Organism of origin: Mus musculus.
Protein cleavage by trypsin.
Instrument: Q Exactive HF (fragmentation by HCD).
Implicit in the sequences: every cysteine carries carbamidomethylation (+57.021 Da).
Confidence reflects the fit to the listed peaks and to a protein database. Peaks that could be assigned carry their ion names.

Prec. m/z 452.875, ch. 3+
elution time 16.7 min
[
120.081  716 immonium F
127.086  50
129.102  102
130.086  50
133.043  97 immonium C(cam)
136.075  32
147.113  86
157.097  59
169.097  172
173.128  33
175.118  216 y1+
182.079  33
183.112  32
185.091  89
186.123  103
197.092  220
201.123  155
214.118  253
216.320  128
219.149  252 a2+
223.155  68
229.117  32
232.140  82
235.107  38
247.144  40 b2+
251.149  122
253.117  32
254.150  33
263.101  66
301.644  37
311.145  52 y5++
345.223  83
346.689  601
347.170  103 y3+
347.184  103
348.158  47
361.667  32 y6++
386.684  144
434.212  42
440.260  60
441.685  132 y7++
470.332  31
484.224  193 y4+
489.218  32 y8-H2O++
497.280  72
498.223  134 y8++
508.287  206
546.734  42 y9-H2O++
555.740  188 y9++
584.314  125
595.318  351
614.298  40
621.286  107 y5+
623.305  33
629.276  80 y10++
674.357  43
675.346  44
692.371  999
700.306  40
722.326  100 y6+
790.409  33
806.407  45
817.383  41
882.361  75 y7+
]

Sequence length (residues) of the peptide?
Peptide length = 11 residues.

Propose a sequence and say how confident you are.
VFDLCTHHGDR, 99%

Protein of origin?
Mucin-2 (Fcgbpl1, E9PVG8), residues 2253 to 2263.

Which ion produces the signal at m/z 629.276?
It is y10++ at m/z 629.276: the last 10 residues (FDLCTHHGDR), charge 2+.

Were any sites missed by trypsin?
Missed cleavages: none.

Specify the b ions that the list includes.
b2.